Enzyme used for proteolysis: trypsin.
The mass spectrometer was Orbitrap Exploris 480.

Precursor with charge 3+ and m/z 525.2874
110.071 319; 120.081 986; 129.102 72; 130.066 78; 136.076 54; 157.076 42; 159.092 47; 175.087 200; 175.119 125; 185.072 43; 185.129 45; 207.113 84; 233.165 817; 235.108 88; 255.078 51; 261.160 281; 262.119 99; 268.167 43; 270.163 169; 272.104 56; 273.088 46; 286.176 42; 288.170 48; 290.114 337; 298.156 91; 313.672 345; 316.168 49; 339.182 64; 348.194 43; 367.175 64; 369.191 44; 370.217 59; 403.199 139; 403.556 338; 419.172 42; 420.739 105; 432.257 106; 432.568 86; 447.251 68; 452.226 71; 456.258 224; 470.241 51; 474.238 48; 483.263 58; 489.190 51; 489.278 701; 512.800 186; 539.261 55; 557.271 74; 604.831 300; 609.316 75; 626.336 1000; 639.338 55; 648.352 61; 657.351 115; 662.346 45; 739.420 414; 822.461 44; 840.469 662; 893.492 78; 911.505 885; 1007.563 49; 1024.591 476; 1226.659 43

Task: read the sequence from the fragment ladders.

The precursor at m/z 525.2874, charge 3+, has a neutral mass of 1572.840 Da.

y series, C-terminal end first, starting from the mass of water plus a proton (19.018):
y1 175.119: +156.101 = R
y 432.257: +257.138 = perhaps E + K, or R + T (order unknown)
y 489.278: +57.021 = G
y 626.336: +137.058 = H
y 739.420: +113.084 = L/I
y 840.469: +101.049 = T
y 911.505: +71.036 = A
y 1024.591: +113.086 = L/I
y 1226.659: +202.068 = perhaps A + M, or D + S (order unknown)
Intact peptide (MH+) less the final y ion: 347.19 = an unread stretch

We read the b series from the N-terminus, starting from a proton (1.007):
b2 261.160: +260.153 = perhaps F + L/I (order unknown)
b3 348.194: +87.034 = S

The steps fix <260.153>S<202.068>LATLHG<257.138>R, where a mass stands for residues that they leave open. Read L as L or I.

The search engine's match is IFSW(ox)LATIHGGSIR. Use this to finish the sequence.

260.153 Da is IF, whose residues add up to 260.152.
202.068 Da is W(ox), whose residues add up to 202.074.
257.138 Da is GSI, whose residues add up to 257.138.
Whole peptide: calculated 1572.841 Da, measured 1572.840.

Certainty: 90%
Identified fragments: y6 (626.34), imm. F (120.08), y9 (911.51), a2 (233.17), y5 (489.28), y8 (840.47), y10 (1024.59), y7 (739.42), y6^2 (313.67), internal SW(ox) (290.11), imm. H (110.07), y11-H2O^2 (604.83), b2 (261.16), y9^2 (456.26), y10^2 (512.80), internal SW(ox)L (403.20), y1 (175.12), y12^2 (657.35), y4 (432.26), y8^2 (420.74), internal SW(ox)-CO (262.12), internal FS (235.11), internal FS-CO (207.11), y9-H2O (893.49), y6-NH3 (609.32), y9-H2O^2 (447.25), y12-H2O^2 (648.35), y7^2 (370.22), internal SW(ox)-H2O (272.10), y10-NH3 (1007.56), internal W(ox)L (316.17), internal SW(ox)LA (474.24), internal W(ox)L-CO (288.17), imm. W (159.09), internal LA (185.13), y8-H2O (822.46), y11 (1226.66), internal LAT-H2O (268.17), b3 (348.19), internal LAT (286.18)